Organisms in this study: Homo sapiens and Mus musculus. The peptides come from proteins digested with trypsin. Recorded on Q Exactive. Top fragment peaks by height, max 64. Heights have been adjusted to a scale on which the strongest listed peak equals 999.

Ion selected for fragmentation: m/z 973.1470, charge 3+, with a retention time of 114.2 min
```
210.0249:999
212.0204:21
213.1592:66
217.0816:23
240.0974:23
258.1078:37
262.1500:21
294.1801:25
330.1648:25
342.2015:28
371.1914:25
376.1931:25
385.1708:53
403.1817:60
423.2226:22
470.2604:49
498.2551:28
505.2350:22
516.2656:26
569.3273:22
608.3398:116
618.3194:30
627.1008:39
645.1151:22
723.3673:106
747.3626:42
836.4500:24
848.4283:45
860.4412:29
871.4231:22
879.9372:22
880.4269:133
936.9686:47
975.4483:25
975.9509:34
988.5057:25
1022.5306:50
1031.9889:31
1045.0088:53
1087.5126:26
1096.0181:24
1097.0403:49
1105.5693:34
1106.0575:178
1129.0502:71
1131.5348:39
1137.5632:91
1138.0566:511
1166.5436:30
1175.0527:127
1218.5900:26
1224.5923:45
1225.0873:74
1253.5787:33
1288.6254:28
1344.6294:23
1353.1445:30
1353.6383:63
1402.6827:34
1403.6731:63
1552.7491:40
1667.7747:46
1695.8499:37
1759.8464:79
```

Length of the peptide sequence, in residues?
25 residues.

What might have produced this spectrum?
{"VLEQVSAQLEEC[Carbamidomethyl]KGQTEQLELENSR": "99%"}

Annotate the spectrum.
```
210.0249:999 unassigned
212.0204:21 unassigned
213.1592:66 b2
217.0816:23 unassigned
240.0974:23 unassigned
258.1078:37 unassigned
262.1500:21 y2
294.1801:25 unassigned
330.1648:25 unassigned
342.2015:28 b3
371.1914:25 internal LEQ
376.1931:25 y3
385.1708:53 unassigned
403.1817:60 unassigned
423.2226:22 unassigned
470.2604:49 b4
498.2551:28 unassigned
505.2350:22 y4
516.2656:26 unassigned
569.3273:22 b5
608.3398:116 unassigned
618.3194:30 y5
627.1008:39 unassigned
645.1151:22 unassigned
723.3673:106 unassigned
747.3626:42 y6
836.4500:24 unassigned
848.4283:45 unassigned
860.4412:29 y7
871.4231:22 unassigned
879.9372:22 unassigned
880.4269:133 unassigned
936.9686:47 unassigned
975.4483:25 y16^2
975.9509:34 y16^2 isotope
988.5057:25 y8
1022.5306:50 unassigned
1031.9889:31 y17^2
1045.0088:53 unassigned
1087.5126:26 y18-NH3^2
1096.0181:24 y18^2
1097.0403:49 unassigned
1105.5693:34 unassigned
1106.0575:178 unassigned
1129.0502:71 unassigned
1131.5348:39 y19^2
1137.5632:91 unassigned
1138.0566:511 unassigned
1166.5436:30 y20-NH3^2
1175.0527:127 y20^2
1218.5900:26 y10
1224.5923:45 y21^2
1225.0873:74 y21^2 isotope
1253.5787:33 unassigned
1288.6254:28 y22^2
1344.6294:23 y23-NH3^2
1353.1445:30 y23^2
1353.6383:63 y23^2 isotope
1402.6827:34 unassigned
1403.6731:63 y12
1552.7491:40 unassigned
1667.7747:46 unassigned
1695.8499:37 unassigned
1759.8464:79 unassigned
```

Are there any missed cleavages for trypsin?
1 (after K13).

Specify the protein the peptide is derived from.
Sperm-associated antigen 5 (SPAG5, Q96R06, Homo sapiens), residues 693 to 717.